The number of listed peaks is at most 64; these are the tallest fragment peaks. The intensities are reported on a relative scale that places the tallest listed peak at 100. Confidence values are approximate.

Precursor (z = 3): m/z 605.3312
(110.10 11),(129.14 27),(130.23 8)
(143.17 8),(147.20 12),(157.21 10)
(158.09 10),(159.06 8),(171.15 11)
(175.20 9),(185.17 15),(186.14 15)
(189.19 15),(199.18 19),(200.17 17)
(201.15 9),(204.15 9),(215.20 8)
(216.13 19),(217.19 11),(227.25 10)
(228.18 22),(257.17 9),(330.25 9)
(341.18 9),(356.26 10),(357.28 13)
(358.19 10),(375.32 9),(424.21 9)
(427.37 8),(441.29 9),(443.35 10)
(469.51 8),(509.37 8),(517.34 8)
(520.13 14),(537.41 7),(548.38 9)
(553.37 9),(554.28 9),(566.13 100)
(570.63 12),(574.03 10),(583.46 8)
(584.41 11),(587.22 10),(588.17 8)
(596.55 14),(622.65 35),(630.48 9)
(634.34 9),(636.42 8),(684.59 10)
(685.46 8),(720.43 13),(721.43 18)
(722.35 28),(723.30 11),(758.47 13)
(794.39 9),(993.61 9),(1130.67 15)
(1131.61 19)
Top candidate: GASQNIIPSSTGAAK(+57.02)AVGK
Confidence: likely, 70%
Other contenders: anything else (long shot, 30%)
Ions assigned: b2+ 129.14; y1+ 147.20; y2-H2O+ 186.14; y2+ 204.15; b3+ 216.13; y4-H2O+ 356.26; y4-NH3+ 357.28; b10-H2O++ 469.51; y11++ 517.34; b12-H2O++ 548.38; y12++ 566.13; y13++ 622.65; y6+ 630.48; y8+ 758.47; y12+ 1130.67

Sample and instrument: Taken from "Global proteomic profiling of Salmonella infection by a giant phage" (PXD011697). This one is from Salmonella phage SPN3US. Recorded for this sample: material: cells; medium: M9CA medium with glucose. Peptides were produced with trypsin as the protease. Mass spectrometer: Orbitrap Fusion Lumos. Expect fragment mass errors of up to 0.5 m/z.